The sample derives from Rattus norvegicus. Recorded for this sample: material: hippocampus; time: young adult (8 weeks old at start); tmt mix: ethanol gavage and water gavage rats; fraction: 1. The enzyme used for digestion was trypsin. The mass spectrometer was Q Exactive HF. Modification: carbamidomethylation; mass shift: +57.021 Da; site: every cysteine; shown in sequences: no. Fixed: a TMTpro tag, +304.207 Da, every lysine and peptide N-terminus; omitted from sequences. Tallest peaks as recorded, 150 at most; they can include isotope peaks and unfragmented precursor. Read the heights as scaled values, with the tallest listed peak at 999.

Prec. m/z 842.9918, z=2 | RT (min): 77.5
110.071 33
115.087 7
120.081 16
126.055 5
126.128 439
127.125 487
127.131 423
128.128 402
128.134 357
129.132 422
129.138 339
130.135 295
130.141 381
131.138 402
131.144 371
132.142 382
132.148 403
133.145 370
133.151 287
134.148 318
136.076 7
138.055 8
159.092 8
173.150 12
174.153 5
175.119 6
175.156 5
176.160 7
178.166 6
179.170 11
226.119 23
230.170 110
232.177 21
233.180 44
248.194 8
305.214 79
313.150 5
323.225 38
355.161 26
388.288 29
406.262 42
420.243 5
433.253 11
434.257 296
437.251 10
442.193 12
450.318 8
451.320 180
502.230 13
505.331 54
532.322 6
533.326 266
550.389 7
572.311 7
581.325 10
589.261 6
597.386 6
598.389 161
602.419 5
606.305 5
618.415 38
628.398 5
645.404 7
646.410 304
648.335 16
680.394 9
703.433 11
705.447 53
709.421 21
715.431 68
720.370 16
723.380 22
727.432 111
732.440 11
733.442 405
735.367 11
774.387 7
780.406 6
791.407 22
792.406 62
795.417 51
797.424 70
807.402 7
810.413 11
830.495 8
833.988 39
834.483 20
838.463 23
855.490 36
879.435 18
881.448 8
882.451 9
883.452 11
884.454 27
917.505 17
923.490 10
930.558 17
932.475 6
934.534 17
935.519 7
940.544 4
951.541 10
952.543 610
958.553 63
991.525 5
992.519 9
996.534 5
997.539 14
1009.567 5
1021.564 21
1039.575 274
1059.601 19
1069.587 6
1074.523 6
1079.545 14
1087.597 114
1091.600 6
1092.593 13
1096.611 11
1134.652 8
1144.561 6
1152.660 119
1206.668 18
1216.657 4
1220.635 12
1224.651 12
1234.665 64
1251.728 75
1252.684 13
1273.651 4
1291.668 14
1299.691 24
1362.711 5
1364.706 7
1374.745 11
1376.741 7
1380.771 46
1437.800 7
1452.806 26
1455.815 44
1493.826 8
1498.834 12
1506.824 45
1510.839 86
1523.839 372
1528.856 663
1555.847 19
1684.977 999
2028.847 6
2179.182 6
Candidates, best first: {"EVLSPQEFK": "99%"}
Modified residues: only the fixed ones
Formula: C65[13C]14H127N13[15N]4O22
Error: -0.1 ppm
Share of listed intensity explained: 82%
Bonds covered: 8 of 8
Protein match: Neural cell adhesion molecule 2 (Ncam2, Q6RKB3)
Protein's organism: Rattus norvegicus
Stretches of unproven order: none
Assignments: imm(F) at 120.081 | reporter ion at 126.128 | reporter ion at 127.125 | reporter ion at 127.131 | reporter ion at 128.128 | reporter ion at 128.134 | reporter ion at 129.132 | reporter ion at 129.138 | reporter ion at 130.135 | reporter ion at 130.141 | reporter ion at 131.138 | reporter ion at 131.144 | reporter ion at 132.142 | reporter ion at 132.148 | reporter ion at 133.145 | reporter ion at 133.151 | reporter ion at 134.148 | PQ internal at 226.119 | intact tag at 305.214 | SPQ internal at 313.150 | PQE internal at 355.161 | a1 at 406.262 | b1 at 434.257 | SPQE internal at 442.193 | y1 at 451.320 | PQEF internal at 502.230 | a2 at 505.331 | b2 at 533.326 | y2 at 598.389 | a3 at 618.415 | b3-H2O at 628.398 | b3 at 646.410 | a4 at 705.447 | y3-H2O at 709.421 | b4-H2O at 715.431 | y3 at 727.432 | b4 at 733.442 | b5 at 830.495 | prec-H2O++ at 833.988 | prec-H2O++ 13C at 834.483 | y4-NH3 at 838.463 | y4 at 855.490 | a6 at 930.558 | y5-H2O at 934.534 | y5-NH3 at 935.519 | b6-H2O at 940.544 | y5 at 952.543 | b6 at 958.553 | y6-H2O at 1021.564 | y6 at 1039.575 | a7 at 1059.601 | b7-H2O at 1069.587 | b7 at 1087.597 | y7-H2O at 1134.652 | y7 at 1152.660 | a8 at 1206.668 | b8-H2O at 1216.657 | b8 at 1234.665 | y8 at 1251.728 | prec at 1684.977